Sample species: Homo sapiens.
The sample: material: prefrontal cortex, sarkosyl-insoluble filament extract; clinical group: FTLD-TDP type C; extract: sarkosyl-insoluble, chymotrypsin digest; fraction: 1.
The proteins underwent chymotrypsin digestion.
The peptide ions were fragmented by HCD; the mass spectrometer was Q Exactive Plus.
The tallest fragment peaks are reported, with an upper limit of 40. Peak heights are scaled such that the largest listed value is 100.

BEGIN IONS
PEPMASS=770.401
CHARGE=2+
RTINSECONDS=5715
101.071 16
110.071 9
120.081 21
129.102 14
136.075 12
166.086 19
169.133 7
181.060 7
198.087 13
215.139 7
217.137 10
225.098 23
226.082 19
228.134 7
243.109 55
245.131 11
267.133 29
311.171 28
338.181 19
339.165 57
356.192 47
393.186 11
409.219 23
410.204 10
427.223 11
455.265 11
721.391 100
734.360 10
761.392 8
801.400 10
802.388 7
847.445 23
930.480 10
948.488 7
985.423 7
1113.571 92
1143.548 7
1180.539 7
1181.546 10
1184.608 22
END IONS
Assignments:
166.09  y1
267.13  y2
721.39  y6
1113.57  y10
1184.61  y11
243.11  b2
356.19  b3
410.20  b8 2+
225.10  b2-H2O
226.08  b2-NH3
338.18  b3-H2O
339.17  b3-NH3
409.22  b4-H2O
801.40  b8-H2O
802.39  b8-NH3
1143.55  b11-NH3
101.07  a1
761.39  precursor-H2O 2+
215.14  internal IT
228.13  internal NL
393.19  internal PGTH
455.27  internal PPFI
110.07  Imm-H
120.08  Imm-F
Match: QNLAPGTHPPFITF, fairly high, 90%
Explained intensity: 77%; Bonds covered: 6 of 13; Protein match: Chloride intracellular channel protein 4 (CLIC4, Q9Y696); Position in protein: 67-80; Observed mass: 1538.787 Da; Order not fixed by the main ion series: Q1-N2, P5-H8, P9-I12